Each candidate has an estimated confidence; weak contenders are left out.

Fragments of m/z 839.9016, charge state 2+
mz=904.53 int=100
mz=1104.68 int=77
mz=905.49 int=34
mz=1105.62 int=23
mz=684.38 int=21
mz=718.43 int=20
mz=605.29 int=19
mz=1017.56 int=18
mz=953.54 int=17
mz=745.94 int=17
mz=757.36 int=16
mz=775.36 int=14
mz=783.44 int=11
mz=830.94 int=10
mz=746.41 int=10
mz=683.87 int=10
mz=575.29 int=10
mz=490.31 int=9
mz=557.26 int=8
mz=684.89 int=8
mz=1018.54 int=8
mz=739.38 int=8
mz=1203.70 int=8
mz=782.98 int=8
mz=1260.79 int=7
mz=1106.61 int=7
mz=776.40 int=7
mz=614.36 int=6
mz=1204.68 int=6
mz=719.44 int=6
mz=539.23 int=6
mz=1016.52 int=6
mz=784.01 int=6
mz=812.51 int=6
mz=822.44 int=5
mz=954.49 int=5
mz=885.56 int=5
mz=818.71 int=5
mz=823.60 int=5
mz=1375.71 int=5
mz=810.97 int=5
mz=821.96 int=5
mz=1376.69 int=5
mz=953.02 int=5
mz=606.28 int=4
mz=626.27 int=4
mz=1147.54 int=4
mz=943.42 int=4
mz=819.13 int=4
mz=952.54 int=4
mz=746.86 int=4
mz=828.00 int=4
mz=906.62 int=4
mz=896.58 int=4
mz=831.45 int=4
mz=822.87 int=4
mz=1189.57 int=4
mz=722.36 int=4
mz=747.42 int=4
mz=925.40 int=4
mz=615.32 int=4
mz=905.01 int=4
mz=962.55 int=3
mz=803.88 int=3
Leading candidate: TSDN[Deamidated]GVSIWLDDLSR
Estimated confidence: high
Formula: C71H111N19O28; Calculated mass: 1677.7846 Da; Precursor error: +2.4 ppm; Bond coverage: 10 of 14; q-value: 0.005; Protein match: Transaldolase (tal, B7GQV5); Protein's organism: Bifidobacterium longum; Order not fixed by the main ion series: T1-S2, D12-R15
Assignments: y4 at 490.31; b6-18 at 557.26; b6 at 575.29; y5 at 605.29; y5 13C at 606.28; y6 at 718.43; y6 13C at 719.44; y13(2+) at 745.94; b8-18 at 757.36; b8 at 775.36; b8 13C at 776.40; precursor-18(2+) at 830.94; y7 at 904.53; b9-18 at 943.42; y8 at 1017.56; y8 13C at 1018.54; y9 at 1104.68; y9 13C at 1105.62; b11 at 1189.57; y10 at 1203.70; y10 13C at 1204.68; y11 at 1260.79; y12 at 1375.71; y12 13C at 1376.69

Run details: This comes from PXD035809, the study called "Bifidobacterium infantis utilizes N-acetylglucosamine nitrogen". Species in the dataset: Bifidobacterium longum subsp. infantis and Bifidobacterium longum subsp. infantis ATCC 15697 = JCM 1222 = DSM 20088. Proteins were proteolysed with trypsin. What were the spectra measured on? Orbitrap Fusion. MS2 resolution: low (0.5 m/z tolerance).